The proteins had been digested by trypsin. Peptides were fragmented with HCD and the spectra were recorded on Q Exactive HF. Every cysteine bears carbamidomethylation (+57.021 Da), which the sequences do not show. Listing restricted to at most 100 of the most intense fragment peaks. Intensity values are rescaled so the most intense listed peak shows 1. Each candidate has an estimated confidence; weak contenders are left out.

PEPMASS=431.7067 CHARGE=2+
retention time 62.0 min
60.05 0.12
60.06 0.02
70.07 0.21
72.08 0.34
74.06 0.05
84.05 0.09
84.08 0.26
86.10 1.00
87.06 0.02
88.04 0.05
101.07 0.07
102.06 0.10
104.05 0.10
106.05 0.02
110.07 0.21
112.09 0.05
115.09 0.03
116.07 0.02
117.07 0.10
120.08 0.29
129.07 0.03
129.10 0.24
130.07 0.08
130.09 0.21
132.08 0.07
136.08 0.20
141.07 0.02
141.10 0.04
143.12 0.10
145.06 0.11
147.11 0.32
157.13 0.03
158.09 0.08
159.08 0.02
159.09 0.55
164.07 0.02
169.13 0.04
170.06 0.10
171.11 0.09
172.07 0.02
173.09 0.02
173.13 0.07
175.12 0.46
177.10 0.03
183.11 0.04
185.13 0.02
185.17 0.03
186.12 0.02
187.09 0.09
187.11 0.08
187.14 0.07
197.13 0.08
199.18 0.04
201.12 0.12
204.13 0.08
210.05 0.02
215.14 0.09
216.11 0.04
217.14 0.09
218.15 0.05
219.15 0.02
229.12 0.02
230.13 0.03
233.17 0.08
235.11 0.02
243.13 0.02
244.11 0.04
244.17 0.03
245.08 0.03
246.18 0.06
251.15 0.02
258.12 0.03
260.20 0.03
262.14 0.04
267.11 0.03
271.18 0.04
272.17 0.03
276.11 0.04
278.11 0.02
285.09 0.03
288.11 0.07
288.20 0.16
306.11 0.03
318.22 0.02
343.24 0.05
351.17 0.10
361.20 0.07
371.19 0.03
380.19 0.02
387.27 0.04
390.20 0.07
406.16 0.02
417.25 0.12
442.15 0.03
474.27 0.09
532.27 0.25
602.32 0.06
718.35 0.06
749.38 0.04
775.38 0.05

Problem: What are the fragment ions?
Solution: 175.12: y1 +R, 288.20: y2 +L, 417.25: y3 +E, 532.27: y4 +D, 718.35: y5 +W, 775.38: y6 +G, 145.06: b2 +SG, 158.09: y1-NH3, 271.18: y2-NH3, 351.17: y5-NH3²⁺, 60.05: a1, 117.07: a2, 84.05: immonium E-H2O, 86.10: immonium L/I, 88.04: immonium D, 102.06: immonium E, 112.09: immonium R-NH3, 159.09: immonium W

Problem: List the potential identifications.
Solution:
#1 SGWDELR 0.99

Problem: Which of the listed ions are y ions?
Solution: y1, y2, y3, y4, y5 and y6.